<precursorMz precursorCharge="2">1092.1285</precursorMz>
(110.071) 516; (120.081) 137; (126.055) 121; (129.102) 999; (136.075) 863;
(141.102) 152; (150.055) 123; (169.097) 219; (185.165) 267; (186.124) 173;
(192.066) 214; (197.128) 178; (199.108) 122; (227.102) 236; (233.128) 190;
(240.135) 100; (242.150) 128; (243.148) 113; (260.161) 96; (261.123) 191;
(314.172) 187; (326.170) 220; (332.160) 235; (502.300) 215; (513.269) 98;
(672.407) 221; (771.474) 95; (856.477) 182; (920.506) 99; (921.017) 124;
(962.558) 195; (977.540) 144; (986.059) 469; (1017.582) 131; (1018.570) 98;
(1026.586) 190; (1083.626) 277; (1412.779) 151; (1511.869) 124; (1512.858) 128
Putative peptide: VLPEVVKRSFQEVGLGGKQL
Probability correct: 90%
PTMs: none | Elemental formula: C99H167N27O28 | Calculated mass: 2182.2474 Da | Precursor error: -2.3 ppm | Explained intensity: 35% | Cleavages seen: 6 of 19 | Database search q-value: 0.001 | From protein: Uncharacterized protein LOC103507066 isoform X1 (LOC103507066, A0A1S3CXA8) | Protein positions: 75-94 | Organism: Diaphorina citri | Observed mass: 2182.242 Da
Assignments: 120.081 imm. F, 185.165 a(2), 242.150 y(2)-H2O, 243.148 internal-GGK, 260.161 y(2), 326.170 internal-PEV, 502.300 y(5), 672.407 y(7), 771.474 y(8), 962.558 b(18)^2, 977.540 y(18)-NH3^2, 986.059 y(18)^2, 1017.582 b(19)-H2O^2, 1026.586 b(19)^2, 1083.626 precursor-NH3^2, 1511.869 b(13)

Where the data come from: Source species: Diaphorina citri. There was no protease digestion in this experiment. Mass spectrometer used: Orbitrap Fusion Lumos.